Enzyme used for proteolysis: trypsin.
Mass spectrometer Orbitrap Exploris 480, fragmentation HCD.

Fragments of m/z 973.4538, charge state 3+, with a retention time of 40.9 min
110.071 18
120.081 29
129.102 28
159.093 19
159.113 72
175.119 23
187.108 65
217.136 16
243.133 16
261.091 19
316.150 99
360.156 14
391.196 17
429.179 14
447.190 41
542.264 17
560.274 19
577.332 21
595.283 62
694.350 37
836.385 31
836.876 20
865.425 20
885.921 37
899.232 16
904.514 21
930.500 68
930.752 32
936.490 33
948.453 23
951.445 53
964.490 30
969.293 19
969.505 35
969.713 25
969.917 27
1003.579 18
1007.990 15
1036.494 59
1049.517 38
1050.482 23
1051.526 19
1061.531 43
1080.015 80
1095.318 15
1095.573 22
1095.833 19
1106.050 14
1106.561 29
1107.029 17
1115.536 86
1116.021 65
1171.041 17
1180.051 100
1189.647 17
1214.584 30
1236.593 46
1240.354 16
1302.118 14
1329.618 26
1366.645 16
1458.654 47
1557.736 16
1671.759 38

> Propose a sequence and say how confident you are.
SVEMLEASGLMVNVEDYDNKVGFSER
Reliability: 0.99

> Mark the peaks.
120.081 [imm F]; 159.113 [a2]; 175.119 [y1]; 187.108 [b2]; 243.133 [LE internal]; 261.091 [EM internal]; 316.150 [b3]; 391.196 [y3]; 429.179 [b4-H2O]; 447.190 [b4]; 542.264 [b5-H2O]; 560.274 [b5]; 595.283 [y5]; 694.350 [y6]; 836.385 [y14^2]; 885.921 [y15^2]; 936.490 [y8]; 951.445 [y16^2]; 1007.990 [y17^2]; 1036.494 [y18^2]; 1051.526 [y9]; 1080.015 [y19^2]; 1107.029 [y20-NH3^2]; 1115.536 [y20^2]; 1171.041 [y21-H2O^2]; 1180.051 [y21^2]; 1214.584 [y10]; 1236.593 [y22^2]; 1302.118 [y23^2]; 1329.618 [y11]; 1366.645 [y24^2]; 1458.654 [y12]; 1557.736 [y13]; 1671.759 [y14]
Looks chimeric with: EFRVEASELPAEGAKDPGVDLFSAGQWVDVIGTSKGK (4+, m/z 973.25): 577.332 [y6]; 904.514 [y9]; 1003.579 [y10]; 1061.531 [b9]